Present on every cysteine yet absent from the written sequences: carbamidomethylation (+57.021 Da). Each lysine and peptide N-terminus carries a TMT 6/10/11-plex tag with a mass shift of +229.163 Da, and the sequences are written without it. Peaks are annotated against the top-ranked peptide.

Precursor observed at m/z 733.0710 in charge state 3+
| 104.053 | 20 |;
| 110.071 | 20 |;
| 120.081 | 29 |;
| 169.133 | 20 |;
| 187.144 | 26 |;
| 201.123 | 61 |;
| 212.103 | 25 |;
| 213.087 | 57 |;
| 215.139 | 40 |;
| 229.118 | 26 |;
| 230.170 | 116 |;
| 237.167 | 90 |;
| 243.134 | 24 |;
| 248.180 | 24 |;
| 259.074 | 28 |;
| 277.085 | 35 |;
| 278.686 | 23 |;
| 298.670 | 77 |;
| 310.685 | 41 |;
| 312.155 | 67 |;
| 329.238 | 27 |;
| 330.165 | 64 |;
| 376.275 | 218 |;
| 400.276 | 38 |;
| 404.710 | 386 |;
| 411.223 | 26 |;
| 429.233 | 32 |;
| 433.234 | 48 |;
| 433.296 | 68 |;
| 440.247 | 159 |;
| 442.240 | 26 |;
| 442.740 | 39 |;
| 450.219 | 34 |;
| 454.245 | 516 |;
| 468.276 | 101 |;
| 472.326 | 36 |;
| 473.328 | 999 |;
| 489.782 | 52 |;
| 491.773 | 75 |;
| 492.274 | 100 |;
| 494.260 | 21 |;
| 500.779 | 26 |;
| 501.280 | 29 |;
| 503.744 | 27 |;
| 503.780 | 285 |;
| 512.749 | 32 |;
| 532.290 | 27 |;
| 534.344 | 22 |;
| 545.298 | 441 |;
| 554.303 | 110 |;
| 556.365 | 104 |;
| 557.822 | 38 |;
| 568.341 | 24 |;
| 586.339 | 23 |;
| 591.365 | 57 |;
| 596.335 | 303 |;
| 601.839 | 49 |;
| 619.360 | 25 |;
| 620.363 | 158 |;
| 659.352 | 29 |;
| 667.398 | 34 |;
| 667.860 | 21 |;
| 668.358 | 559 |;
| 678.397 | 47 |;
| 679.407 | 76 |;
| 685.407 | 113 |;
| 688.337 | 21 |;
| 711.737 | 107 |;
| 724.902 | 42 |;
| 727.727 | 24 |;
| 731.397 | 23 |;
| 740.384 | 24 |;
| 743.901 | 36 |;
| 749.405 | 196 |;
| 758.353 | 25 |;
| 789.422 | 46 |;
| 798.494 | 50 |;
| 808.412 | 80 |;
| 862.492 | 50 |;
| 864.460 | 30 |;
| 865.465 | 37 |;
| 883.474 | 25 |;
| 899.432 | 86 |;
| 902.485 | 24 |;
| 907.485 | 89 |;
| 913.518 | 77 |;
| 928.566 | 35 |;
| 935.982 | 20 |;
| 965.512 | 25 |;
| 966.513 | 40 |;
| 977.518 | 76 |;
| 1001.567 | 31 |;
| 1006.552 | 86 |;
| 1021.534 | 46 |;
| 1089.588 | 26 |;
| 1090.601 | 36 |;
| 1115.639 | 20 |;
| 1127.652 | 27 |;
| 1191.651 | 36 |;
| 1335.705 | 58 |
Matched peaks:
376.28: y1 +K
473.33: y2 +P
237.17: y2²⁺
620.36: y3 +M[Oxidation]
310.69: y3²⁺
749.41: y4 +E
862.49: y5 +I
977.52: y6 +D
1090.60: y7 +L
1191.65: y8 +T
865.47: y13²⁺
468.28: b2 +TH
596.34: b3 +Q
298.67: b3²⁺
808.41: b5 +PD
404.71: b5²⁺
907.49: b6 +V
454.25: b6²⁺
1006.55: b7 +V
503.78: b7²⁺
554.30: b8²⁺ +T
1335.71: b10 +LD
668.36: b10²⁺
724.90: b11²⁺ +I
789.42: b12²⁺ +E
556.37: y3-CH4SO
278.69: y3-CH4SO²⁺
685.41: y4-CH4SO
731.40: y4-H2O
798.49: y5-CH4SO
913.52: y6-CH4SO
1127.65: y8-CH4SO
743.90: y11-H2O²⁺
1089.59: b8-H2O
545.30: b8-H2O²⁺
601.84: b9-H2O²⁺
659.35: b10-H2O²⁺
568.34: a3
711.74: p-CH4SO³⁺
187.14: TL-CO internal
201.12: VT internal
213.09: PD internal
215.14: TL internal
229.12: LD internal
243.13: IE internal
259.07: EM[Oxidation]-H2O internal
277.09: EM[Oxidation] internal
312.16: PDV internal
330.17: TLD internal
411.22: PDVV internal
429.23: VTLD internal
104.05: immonium M
110.07: immonium H
230.17: intact tag
Proposed peptide: THQPDVVTLDIEM[Oxidation]PK
Estimated confidence: firm
Also possible: none close
Molecular formula: C91[13C]8H163N21[15N]2O30S
Monoisotopic mass: 2196.1866 Da
Matched intensity: 78%
Bond coverage: 12 of 14
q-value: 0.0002
From protein: Protein-glutamate methylesterase/protein-glutamine glutaminase (cheB, A0A6P1ZIT9)
Location: 51-65
Species: Oceanidesulfovibrio marinus

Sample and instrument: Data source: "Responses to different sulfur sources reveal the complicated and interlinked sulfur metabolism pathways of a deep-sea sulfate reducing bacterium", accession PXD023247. Source species: Oceanidesulfovibrio marinus. Sample details: run type: fraction series; strain: CS1; material: cells. Cleaved with trypsin. Peptides were fragmented with HCD and the spectra were recorded on Q Exactive Plus.